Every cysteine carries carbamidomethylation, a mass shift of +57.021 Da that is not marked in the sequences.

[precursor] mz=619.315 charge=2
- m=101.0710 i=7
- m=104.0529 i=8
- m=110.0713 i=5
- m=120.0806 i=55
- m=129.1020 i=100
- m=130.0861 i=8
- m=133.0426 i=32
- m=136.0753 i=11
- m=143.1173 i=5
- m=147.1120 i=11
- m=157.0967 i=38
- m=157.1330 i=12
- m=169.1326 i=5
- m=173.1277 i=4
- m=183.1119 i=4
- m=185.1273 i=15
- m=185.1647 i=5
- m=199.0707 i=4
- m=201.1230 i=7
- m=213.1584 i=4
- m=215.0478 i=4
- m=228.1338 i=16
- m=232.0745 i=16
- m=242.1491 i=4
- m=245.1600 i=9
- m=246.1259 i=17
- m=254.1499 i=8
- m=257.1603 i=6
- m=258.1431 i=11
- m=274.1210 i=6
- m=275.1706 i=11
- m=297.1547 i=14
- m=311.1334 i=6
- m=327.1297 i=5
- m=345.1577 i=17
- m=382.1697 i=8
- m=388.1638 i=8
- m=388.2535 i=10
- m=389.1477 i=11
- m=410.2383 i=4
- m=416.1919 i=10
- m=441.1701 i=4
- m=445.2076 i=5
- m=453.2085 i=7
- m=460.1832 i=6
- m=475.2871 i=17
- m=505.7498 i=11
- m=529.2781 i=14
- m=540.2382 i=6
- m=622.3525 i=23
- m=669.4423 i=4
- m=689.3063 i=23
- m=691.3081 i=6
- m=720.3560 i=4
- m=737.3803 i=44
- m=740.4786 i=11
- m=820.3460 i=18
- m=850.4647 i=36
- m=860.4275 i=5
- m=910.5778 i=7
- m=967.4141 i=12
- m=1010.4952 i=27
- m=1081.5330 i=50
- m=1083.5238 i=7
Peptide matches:
* (carb)-IACLDFSLQK	near certain
Organism: Homo sapiens
Precursor neutral mass: 1236.615 Da
Residues whose order the peaks leave open: none
Peak annotations:
m/z 101.0710: immonium Q
m/z 120.0806: immonium F
m/z 129.1020: a1
m/z 130.0861: y1-NH3
m/z 133.0426: immonium C(cam)
m/z 147.1120: y1
m/z 157.0967: b1
m/z 173.1277: internal-SL-CO
m/z 183.1119: internal-SL-H2O
m/z 201.1230: internal-SL
m/z 228.1338: b2
m/z 232.0745: internal-AC
m/z 242.1491: internal-LQ
m/z 246.1259: internal-CL-CO
m/z 257.1603: y2-H2O
m/z 258.1431: y2-NH3
m/z 274.1210: internal-CL
m/z 275.1706: y2
m/z 345.1577: internal-ACL
m/z 388.1638: b3
m/z 388.2535: y3
m/z 389.1477: internal-CLD
m/z 460.1832: internal-ACLD
m/z 475.2871: y4
m/z 505.7498: y8++
m/z 622.3525: y5
m/z 720.3560: y6-NH3
m/z 737.3803: y6
m/z 850.4647: y7
m/z 1010.4952: y8
m/z 1081.5330: y9

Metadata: The sample material stems from Homo sapiens. Recorded for this sample: extract: whole proteome; method: triplex SILAC (light/medium/heavy), basic reversed-phase fractionation, Q Exactive; silac mix: light lenalidomide 1 uM, medium lenalidomide 10 uM, heavy DMSO; fraction: 15. The proteins underwent trypsin digestion. Spectra were acquired by HCD fragmentation.